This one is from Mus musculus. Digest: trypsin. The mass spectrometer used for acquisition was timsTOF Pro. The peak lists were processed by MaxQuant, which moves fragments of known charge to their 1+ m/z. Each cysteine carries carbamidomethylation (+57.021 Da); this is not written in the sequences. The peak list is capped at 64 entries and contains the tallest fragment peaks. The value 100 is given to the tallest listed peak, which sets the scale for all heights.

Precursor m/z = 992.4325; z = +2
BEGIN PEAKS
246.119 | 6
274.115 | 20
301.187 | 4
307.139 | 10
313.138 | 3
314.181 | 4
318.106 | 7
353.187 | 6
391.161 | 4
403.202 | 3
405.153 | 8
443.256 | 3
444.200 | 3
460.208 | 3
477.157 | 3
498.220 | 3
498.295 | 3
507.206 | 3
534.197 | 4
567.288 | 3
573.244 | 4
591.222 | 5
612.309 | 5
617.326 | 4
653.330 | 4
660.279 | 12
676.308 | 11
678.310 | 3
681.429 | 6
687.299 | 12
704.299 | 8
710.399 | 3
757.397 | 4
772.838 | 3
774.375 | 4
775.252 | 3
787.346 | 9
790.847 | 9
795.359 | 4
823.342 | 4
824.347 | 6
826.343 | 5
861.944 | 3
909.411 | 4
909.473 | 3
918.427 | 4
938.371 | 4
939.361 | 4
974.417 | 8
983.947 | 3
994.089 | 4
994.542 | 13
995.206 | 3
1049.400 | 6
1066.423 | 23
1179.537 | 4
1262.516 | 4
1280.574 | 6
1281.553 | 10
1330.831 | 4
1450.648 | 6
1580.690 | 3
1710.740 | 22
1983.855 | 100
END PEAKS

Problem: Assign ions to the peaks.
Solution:
mz,ion
246.12,a2
274.12,b2
307.14,y2
405.15,b3
444.20,y3
534.20,b4
573.24,y4
591.22,b5
660.28,y5
676.31,a6
704.30,b6
787.35,b7-H2O
823.34,y6
918.43,b8
938.37,y7
1049.40,y8-NH3
1066.42,y8
1280.57,y10
1450.65,y12
1710.74,y14
1983.86,p

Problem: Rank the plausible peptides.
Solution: SWMEGLTLQDYSEHCK (very high)

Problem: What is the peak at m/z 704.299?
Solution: For m/z 704.299, the assignment is b6: the first 6 residues (SWMEGL), charge 1+.

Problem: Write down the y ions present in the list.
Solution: y2, y3, y4, y5, y6, y7, y8, y10, y12 and y14.